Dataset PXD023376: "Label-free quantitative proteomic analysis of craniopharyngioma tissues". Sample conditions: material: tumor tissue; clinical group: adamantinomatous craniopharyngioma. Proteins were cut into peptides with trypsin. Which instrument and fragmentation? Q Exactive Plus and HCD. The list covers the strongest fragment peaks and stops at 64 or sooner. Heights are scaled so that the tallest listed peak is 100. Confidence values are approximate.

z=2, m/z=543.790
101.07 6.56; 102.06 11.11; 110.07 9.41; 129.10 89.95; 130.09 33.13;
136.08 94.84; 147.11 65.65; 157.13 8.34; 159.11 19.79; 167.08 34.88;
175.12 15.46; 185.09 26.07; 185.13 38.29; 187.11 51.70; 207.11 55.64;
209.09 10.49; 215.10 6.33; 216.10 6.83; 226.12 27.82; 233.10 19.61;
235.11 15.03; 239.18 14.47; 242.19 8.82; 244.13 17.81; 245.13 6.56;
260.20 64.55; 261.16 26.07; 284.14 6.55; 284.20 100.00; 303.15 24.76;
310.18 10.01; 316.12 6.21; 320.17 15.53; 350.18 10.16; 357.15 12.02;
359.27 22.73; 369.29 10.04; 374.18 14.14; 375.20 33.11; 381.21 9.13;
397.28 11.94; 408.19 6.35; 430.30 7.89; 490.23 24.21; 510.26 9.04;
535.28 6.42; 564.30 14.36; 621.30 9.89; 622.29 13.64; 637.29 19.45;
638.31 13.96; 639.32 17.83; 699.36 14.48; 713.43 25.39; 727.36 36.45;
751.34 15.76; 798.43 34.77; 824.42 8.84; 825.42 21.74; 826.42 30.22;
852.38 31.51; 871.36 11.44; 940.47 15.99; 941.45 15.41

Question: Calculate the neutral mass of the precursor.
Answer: 1085.565 Da, found by subtracting 1.00728 from the m/z and multiplying the difference by 2.

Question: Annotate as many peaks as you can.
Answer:
- 147.11: y1+
- 261.16: y2+
- 320.17: b2+
- 564.30: b4+
- 727.36: b5+
- 826.42: b6+
- 940.47: b7+
- 129.10: y1-H2O+
- 130.09: y1-NH3+
- 244.13: y2-NH3+
- 303.15: b2-NH3+
- 699.36: a5+
- 798.43: a6+
- 535.28: prec-NH3++
- 408.19: internal PFY
- 136.08: Y immonium
- 245.13: y2-NH3+ M+1

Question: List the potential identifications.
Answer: YRPFYVNK 0.98

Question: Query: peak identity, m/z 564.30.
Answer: The peak at m/z 564.30 is b4+: the first 4 residues (YRPF), charge 1+.

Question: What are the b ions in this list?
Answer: b2, b4, b5, b6 and b7.

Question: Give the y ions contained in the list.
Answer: y1 and y2.